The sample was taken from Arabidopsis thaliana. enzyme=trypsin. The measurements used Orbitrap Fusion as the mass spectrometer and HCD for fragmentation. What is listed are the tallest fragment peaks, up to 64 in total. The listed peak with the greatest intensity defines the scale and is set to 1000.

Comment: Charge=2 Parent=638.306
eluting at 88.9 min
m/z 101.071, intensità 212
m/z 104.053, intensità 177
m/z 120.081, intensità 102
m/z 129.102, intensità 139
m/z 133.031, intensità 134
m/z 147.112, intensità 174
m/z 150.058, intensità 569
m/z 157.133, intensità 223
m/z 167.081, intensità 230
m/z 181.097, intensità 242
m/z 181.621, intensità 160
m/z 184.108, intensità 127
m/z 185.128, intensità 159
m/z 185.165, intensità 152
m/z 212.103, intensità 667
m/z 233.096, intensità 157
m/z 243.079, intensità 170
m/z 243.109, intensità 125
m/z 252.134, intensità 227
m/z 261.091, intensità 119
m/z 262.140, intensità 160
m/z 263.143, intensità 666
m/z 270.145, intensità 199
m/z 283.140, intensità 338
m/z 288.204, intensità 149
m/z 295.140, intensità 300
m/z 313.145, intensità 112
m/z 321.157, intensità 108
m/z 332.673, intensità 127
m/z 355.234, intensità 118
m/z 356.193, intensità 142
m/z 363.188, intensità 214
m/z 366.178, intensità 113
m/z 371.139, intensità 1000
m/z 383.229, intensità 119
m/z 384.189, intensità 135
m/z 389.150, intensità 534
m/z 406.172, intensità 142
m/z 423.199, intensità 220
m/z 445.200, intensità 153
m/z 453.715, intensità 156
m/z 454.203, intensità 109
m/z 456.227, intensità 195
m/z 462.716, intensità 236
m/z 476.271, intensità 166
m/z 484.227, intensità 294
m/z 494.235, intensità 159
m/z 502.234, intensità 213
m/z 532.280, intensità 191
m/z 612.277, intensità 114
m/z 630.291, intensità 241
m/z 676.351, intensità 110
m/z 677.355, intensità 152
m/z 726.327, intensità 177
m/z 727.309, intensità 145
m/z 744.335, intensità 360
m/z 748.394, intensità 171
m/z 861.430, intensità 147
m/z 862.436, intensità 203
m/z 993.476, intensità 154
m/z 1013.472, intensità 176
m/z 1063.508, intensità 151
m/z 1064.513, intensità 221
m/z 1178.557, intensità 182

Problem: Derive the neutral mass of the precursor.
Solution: Taking the proton mass 1.00728 off the m/z and then multiplying by 2 gives 1274.597 Da.

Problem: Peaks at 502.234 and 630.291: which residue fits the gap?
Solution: Measured gap 128.057 versus residue mass 128.059: a match to glutamine (Q).

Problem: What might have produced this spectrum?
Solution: EMQIQNPTAIM
Chance of being right: 99%

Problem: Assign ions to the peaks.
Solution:
mz,ion
101.071,Imm-Q
104.053,Imm-M
150.058,y1
233.096,a2
243.079,b2-H2O
252.134,PTA-H2O internal
261.091,b2
263.143,y2
270.145,PTA internal
356.193,IQN internal
371.139,b3-H2O
383.229,PTAI internal
384.189,NPTA internal
389.150,b3
484.227,b4-H2O
502.234,b4
532.280,y5
612.277,b5-H2O
630.291,b5
726.327,b6-H2O
727.309,b6-NH3
744.335,b6
1013.472,b9

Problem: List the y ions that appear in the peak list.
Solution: y1, y2 and y5.

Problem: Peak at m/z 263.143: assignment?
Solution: Identity of m/z 263.143: y2 - the last 2 residues (IM), charge 1+.